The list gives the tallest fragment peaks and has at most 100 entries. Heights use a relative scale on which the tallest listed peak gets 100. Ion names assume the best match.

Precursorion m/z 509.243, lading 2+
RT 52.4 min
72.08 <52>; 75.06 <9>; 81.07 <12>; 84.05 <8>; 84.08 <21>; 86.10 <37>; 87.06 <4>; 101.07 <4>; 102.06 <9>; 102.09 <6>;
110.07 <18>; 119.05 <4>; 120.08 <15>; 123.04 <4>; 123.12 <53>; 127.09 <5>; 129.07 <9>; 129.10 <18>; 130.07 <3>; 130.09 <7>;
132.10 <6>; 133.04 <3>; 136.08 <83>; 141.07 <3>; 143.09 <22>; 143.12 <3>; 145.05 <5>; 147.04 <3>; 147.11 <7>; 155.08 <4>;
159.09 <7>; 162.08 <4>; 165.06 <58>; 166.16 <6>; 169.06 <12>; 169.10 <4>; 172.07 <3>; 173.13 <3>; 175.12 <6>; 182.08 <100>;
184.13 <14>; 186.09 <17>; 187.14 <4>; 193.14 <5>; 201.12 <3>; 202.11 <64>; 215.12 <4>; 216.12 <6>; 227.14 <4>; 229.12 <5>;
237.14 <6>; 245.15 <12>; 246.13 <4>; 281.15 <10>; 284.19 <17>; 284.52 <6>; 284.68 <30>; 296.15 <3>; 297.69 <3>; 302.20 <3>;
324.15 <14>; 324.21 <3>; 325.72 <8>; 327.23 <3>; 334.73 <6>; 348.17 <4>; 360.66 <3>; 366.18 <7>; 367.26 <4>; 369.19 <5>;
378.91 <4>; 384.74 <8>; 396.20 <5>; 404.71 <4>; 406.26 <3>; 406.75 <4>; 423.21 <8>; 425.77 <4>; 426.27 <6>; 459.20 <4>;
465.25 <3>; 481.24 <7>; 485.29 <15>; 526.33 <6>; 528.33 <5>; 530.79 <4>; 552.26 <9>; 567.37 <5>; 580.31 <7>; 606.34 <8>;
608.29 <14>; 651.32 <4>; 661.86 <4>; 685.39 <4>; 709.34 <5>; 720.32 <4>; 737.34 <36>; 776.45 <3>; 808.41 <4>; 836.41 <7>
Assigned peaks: 182.08 is y_1 +Y; 281.15 is y_2 +V; 186.09 is b_2 +GQ; 608.29 is b_5 +WHV; 737.34 is b_6 +E; 836.41 is b_7 +V; 169.06 is b_2-NH3; 720.32 is b_6-NH3; 360.66 is b_6-NH3++; 709.34 is a_6; 808.41 is a_7; 348.17 is internal-HVE-H2O; 366.18 is internal-HVE; 423.21 is internal-WHV; 465.25 is internal-HVEV; 552.26 is internal-WHVE; 72.08 is V immonium; 84.05 is E-H2O immonium; 101.07 is Q immonium; 102.06 is E immonium; 110.07 is H immonium; 136.08 is Y immonium; 159.09 is W immonium
Likeliest peptide: GQWHVEVY [0.80]

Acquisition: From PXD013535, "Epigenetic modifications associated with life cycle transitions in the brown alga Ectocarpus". The sample material stems from Ectocarpus siliculosus. Sample details: strain: Ec32; material: histones from isolated nuclei; extract: acid-extracted histones, SDS-PAGE gel band, protease digest. Proteins were proteolysed with trypsin. Fragmentation: HCD; instrument: Q Exactive HF-X.